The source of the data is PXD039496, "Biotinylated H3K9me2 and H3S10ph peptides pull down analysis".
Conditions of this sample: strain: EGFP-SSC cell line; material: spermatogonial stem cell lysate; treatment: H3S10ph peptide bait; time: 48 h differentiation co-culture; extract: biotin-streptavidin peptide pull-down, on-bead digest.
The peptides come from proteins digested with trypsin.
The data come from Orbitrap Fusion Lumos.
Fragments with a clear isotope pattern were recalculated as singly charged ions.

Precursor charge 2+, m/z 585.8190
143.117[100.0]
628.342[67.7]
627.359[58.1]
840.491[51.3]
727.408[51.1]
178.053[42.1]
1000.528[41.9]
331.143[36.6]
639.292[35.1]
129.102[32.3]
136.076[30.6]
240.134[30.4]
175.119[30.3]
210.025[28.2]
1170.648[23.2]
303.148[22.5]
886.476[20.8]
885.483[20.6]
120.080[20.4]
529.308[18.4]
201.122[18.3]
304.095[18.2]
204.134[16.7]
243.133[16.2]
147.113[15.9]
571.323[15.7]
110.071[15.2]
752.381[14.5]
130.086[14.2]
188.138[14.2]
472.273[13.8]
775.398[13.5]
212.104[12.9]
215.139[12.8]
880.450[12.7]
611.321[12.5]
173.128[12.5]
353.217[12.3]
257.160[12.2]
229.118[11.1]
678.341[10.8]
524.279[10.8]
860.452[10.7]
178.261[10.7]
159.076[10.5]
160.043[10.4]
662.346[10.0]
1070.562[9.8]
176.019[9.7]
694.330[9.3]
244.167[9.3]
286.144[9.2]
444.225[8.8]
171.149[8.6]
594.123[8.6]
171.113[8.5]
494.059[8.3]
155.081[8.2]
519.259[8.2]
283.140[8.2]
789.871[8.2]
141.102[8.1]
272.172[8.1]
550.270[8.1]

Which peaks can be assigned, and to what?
{"129.102": "y1-H2O", "130.086": "y1-NH3", "143.117": "a1", "147.113": "y1", "171.113": "b1", "204.134": "y2", "303.148": "a2", "331.143": "b2", "444.225": "b3", "571.323": "y6", "611.321": "y7-NH3", "628.342": "y7", "727.408": "y8", "840.491": "y9", "1000.528": "y10"}

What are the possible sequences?
[Carbamidomethyl]-IC[Carbamidomethyl]IVGPNGVGK
Reliability: good, 85%

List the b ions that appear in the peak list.
b1, b2 and b3.

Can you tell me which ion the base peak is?
The ion at m/z 143.117 is a1, corresponding to the first residue (I), charge 1+, minus CO.